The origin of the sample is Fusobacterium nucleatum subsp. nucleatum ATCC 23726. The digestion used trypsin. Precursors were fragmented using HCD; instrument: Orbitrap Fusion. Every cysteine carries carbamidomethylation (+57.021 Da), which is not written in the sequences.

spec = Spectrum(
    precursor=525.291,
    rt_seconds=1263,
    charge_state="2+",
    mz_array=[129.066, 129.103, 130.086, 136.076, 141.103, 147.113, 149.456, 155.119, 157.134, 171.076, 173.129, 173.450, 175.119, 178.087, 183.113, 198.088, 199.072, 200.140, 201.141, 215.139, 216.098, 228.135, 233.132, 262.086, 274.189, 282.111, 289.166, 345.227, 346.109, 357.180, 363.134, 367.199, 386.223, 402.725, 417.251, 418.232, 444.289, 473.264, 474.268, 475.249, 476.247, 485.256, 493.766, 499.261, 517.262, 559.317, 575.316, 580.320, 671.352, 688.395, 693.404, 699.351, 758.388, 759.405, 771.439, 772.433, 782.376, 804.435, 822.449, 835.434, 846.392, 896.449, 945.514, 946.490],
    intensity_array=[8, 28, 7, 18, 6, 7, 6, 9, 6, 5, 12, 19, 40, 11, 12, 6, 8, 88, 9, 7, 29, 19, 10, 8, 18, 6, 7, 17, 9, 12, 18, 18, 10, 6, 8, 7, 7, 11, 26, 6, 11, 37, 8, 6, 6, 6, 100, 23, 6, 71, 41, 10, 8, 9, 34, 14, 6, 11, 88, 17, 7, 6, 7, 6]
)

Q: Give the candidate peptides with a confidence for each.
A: NIELYNKR [0.95]

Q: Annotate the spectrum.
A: 136.08 imm. Y | 175.12 y1 | 200.14 a2 | 201.14 a2 13C | 228.14 b2 | 357.18 b3 | 402.73 y6-H2O 2+ | 580.32 y4 | 693.40 y5 | 804.44 y6-H2O | 822.45 y6

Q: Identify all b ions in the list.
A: b2 and b3.

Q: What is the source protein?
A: Recombination factor protein RarA (HMPREF0397_0137, D5RAA2), residues 99 to 106.